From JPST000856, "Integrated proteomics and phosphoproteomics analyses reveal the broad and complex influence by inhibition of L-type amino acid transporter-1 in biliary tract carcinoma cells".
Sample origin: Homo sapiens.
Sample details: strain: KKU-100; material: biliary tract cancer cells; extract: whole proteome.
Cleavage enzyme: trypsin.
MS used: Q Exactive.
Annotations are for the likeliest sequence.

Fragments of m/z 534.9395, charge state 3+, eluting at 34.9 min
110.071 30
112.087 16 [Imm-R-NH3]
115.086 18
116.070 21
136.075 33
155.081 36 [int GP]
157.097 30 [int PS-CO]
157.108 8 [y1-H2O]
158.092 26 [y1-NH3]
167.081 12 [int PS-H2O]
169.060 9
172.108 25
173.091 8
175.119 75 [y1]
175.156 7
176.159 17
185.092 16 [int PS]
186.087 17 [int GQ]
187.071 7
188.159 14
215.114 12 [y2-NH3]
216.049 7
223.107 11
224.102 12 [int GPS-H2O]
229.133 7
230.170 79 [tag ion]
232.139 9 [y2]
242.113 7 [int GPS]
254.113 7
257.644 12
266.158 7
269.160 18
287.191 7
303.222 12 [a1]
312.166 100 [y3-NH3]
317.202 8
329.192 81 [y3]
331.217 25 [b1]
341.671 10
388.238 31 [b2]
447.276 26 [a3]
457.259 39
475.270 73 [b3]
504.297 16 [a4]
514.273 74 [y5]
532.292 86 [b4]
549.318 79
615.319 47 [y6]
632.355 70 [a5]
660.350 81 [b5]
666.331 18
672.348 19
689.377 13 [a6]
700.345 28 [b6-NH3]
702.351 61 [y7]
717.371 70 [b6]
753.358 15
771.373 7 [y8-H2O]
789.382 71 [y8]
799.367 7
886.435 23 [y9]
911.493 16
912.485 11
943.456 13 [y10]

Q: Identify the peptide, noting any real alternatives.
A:
1) [TMT6plex]-TGSGQGPSSTGQPGR (very high)